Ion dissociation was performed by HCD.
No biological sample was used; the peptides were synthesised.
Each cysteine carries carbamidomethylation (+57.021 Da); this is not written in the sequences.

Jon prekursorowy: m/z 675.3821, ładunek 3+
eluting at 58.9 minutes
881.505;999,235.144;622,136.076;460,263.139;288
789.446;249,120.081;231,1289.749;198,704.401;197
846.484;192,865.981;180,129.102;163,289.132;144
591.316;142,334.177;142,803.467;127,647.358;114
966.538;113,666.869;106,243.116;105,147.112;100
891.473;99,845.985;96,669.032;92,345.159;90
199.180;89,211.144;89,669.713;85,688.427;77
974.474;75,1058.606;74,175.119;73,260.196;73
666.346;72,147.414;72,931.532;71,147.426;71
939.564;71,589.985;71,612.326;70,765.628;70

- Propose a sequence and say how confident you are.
  #1 YVAICKPLLYVIIMAEK (99%)

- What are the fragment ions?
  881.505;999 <y15++>,235.144;622 <a2+>,136.076;460 <imm. Y>,263.139;288 <b2+>
789.446;249 <y13++>,120.081;231 <unknown>,1289.749;198 <y11+>,704.401;197 <y6+>
846.484;192 <y14++ isotope>,865.981;180 <b15-H2O++>,129.102;163 <y1-H2O+>,289.132;144 <internal CK>
591.316;142 <y5+>,334.177;142 <b3+>,803.467;127 <y7+>,647.358;114 <unknown>
966.538;113 <y8+>,666.869;106 <unknown>,243.116;105 <unknown>,147.112;100 <y1+>
891.473;99 <unknown>,845.985;96 <y14++>,669.032;92 <unknown>,345.159;90 <internal AIC>
199.180;89 <unknown>,211.144;89 <internal PL>,669.713;85 <precursor-NH3+++>,688.427;77 <unknown>
974.474;75 <unknown>,1058.606;74 <b9+>,175.119;73 <unknown>,260.196;73 <unknown>
666.346;72 <unknown>,147.414;72 <unknown>,931.532;71 <unknown>,147.426;71 <unknown>
939.564;71 <unknown>,589.985;71 <unknown>,612.326;70 <unknown>,765.628;70 <unknown>

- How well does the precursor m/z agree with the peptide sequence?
  The theoretical m/z is 675.3823, which gives an error of -0.3 ppm.

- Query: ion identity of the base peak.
  For m/z 881.505, the assignment is y15++: the last 15 residues (AICKPLLYVIIMAEK), charge 2+.

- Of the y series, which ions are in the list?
  y1, y5, y6, y7, y8, y11, y13, y14 and y15.